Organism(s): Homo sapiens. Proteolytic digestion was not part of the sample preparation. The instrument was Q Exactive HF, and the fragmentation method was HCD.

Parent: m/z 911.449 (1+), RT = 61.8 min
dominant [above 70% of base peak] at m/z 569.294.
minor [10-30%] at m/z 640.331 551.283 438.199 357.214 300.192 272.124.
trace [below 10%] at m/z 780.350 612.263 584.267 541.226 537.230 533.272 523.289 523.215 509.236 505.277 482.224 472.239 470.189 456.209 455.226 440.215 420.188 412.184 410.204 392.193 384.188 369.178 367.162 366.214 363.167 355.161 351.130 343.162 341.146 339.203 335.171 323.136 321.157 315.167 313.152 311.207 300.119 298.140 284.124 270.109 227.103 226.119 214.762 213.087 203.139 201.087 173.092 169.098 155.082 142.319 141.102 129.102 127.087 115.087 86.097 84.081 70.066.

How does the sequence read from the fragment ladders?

The neutral mass is 910.442 Da for the 1+ precursor at m/z 911.449.

y ions: C-terminus first, starting mass water plus a proton (19.018):
y2 203.139: +184.121 = maybe A + L/I; order not shown
y3 300.192: +97.053 = P
y4 357.214: +57.022 = G
y5 472.239: +115.025 = D
y6 569.294: +97.055 = P
y7 640.331: +71.037 = A
Interval from the last y ion to the full peptide (MH+): 271.12 = maybe D + R; order not shown

Starting from a proton (1.007), the b series reads from the N-terminus:
b2 201.087: +200.080 = maybe A + E, or C + P; order not shown
b3 272.124: +71.037 = A
b4 343.162: +71.038 = A
b5 440.215: +97.053 = P
b7 612.263: +172.048 = maybe D + G; order not shown
b9 780.350: +168.087 = maybe A + P; order not shown
Interval from the last b ion to the full peptide (MH+ less H2O): 113.09 = L/I

Given the precursor mass, the b ion at 780.350 and the y ion at 203.139 break bonds that are 71.03 apart: A

These steps get as far as <gap 200.080>AAPDGPAL, leaving the gaps open. Read L as L or I.

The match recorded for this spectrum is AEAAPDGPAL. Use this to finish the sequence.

- AE: calculated 200.080, observed 200.080
Whole peptide: calculated 910.440 Da, measured 910.442.

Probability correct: 99%
Fragment annotation:
Imm-P 70.066
Imm-L/I 86.097
internal GP-CO 127.087
internal AP-CO 141.102
internal GP 155.082
internal AP 169.098
a2 173.092
b2 201.087
y2 203.139
internal PD 213.087
internal GPA 226.119
internal PDG 270.109
b3 272.124
internal APD 284.124
y3 300.192
a4 315.167
y4-H2O 339.203
internal APDG 341.146
b4 343.162
internal AAPD 355.161
y4 357.214
internal PDGP 367.162
internal EAAP 369.178
internal PDGPA 438.199
b5 440.215
y5 472.239
b6-H2O 537.230
y6-H2O 551.283
y6 569.294
a7 584.267
b7 612.263
y7 640.331
b9 780.350